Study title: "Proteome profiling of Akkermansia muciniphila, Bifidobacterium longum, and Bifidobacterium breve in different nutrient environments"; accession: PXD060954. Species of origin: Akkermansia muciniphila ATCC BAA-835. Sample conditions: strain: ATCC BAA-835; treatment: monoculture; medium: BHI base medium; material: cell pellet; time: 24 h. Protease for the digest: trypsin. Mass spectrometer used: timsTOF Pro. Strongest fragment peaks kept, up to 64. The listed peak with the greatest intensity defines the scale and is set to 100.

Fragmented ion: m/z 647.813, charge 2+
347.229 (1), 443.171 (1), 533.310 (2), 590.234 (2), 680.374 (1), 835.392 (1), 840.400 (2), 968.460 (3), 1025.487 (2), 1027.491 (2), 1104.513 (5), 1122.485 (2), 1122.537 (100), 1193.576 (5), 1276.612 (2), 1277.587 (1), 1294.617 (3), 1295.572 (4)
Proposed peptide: TAPGQC(+57.02)FWSIK
Confidence: almost certain, 99%
Chemical formula: C59H87N15O16S
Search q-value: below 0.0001
Source protein: Fibronectin type-III domain-containing protein (Amuc_1593, B2ULM6)
Protein positions: 358-368
Neutral mass: 1293.611 Da
Residues the ladder does not order: S9-K11
Peak assignments:
m/z 347.229: y3
m/z 443.171: PGQC(+57.02) internal
m/z 533.310: y4
m/z 590.234: PGQC(+57.02)F internal
m/z 680.374: y5
m/z 840.400: y6
m/z 968.460: y7
m/z 1025.487: y8
m/z 1122.537: y9
m/z 1193.576: y10
m/z 1294.617: parent